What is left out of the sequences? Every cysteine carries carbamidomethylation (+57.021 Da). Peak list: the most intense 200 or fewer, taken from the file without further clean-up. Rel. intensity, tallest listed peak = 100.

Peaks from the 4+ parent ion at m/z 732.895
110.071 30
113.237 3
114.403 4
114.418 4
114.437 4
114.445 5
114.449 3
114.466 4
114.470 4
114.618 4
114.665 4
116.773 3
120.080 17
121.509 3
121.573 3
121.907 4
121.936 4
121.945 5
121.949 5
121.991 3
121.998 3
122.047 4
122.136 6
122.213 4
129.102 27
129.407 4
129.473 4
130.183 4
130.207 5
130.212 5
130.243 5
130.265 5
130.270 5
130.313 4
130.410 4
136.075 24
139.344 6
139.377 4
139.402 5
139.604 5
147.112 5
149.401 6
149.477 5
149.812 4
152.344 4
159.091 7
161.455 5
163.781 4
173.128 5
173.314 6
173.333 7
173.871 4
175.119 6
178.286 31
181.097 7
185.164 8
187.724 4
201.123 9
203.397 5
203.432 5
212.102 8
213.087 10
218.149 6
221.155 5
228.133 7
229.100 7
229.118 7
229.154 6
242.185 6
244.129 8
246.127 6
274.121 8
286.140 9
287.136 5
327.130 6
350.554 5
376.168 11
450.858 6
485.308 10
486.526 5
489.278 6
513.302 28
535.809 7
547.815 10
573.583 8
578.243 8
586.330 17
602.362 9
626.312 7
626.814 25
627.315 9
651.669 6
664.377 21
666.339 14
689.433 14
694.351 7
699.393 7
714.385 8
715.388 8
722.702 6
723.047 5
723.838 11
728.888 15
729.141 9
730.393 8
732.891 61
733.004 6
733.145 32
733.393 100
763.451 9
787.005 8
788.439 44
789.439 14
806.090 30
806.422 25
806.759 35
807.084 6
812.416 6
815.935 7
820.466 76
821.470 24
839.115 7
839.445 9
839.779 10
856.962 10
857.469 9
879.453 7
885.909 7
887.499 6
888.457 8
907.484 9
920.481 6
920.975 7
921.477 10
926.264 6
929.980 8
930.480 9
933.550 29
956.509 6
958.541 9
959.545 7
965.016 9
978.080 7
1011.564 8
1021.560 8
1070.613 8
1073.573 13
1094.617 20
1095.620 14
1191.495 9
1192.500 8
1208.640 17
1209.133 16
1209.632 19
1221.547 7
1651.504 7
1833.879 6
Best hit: KDGLVPMFINTHSGLFTHLGVFTLGAR
How sure: very strong
Mods: none
Formula: C135H210N36O35S
Intensity explained: 48%
Backbone bonds with an ion: 14 of 26
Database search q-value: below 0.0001
Species: Homo sapiens
Order not shown by the fragments: K1-D2, G3-L4, P6-F8, I9-N10, S13-F16, F22-A26
Identified fragments:
y1+: 175.119
y6+: 664.377
y7+: 763.451
y8+: 820.466
y9+: 933.550
y10+: 1070.613
y10++: 535.809
y11++: 586.330
y15++: 788.439
y16++: 856.962
y17++: 907.484
y22++: 1208.640
y22+++: 806.090
y23+++: 839.115
b2+: 244.129
b5+: 513.302
b8+: 888.457
b16++: 879.453
b17++: 929.980
b20+++: 722.702
b17-NH3++: 921.477
a5+: 485.308
precursor++++: 732.891
internal-DGL: 286.140
internal-PMF: 376.168
imm. H: 110.071
imm. F: 120.080
precursor++++ iso1: 733.145
precursor++++ iso2: 733.393
y22+++ iso1: 806.422
y22+++ iso2: 806.759
y8+ iso1: 821.470
y23+++ iso1: 839.445
y23+++ iso2: 839.779
y16++ iso1: 857.469
b17++ iso1: 930.480
y22++ iso1: 1209.133
y22++ iso2: 1209.632

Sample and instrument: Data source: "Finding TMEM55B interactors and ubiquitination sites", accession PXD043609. Source species: Homo sapiens. Sample conditions: strain: U2OS; material: cells; genotype: overexpression of TMEM55B-GFP; extract: GFP immunoprecipitation, gel bands. The proteins had been digested by trypsin. The instrument in this experiment was Orbitrap Fusion Lumos; ions were fragmented by HCD.